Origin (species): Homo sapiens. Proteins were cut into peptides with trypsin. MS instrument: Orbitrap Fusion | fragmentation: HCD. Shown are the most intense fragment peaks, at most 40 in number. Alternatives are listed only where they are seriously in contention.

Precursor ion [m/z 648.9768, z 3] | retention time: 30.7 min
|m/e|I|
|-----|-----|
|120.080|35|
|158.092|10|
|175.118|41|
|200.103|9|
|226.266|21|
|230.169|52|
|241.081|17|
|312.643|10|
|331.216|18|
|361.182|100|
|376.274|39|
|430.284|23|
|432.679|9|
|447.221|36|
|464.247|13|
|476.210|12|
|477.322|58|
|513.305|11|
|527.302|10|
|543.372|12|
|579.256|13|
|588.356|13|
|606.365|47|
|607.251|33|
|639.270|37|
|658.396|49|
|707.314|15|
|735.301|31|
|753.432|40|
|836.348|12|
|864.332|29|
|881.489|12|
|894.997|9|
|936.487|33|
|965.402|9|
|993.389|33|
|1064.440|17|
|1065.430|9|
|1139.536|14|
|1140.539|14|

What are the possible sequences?
* (tmt)-GC(cam)C(cam)QEEAQFETK(tmt) [99%]

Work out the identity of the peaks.
477.322 = y(2), 230.169 = intact tag, 606.365 = y(3), 753.432 = y(4), 376.274 = y(1), 447.221 = b(2), 120.080 = imm F, 993.389 = b(6), 607.251 = b(3), 579.256 = a(3), 588.356 = y(3)-H2O, 476.210 = internal-EAQF, 881.489 = y(5), 200.103 = internal-AQ, 965.402 = a(6)

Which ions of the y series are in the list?
y1, y2, y3, y4 and y5.

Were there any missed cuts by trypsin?
The peptide contains none.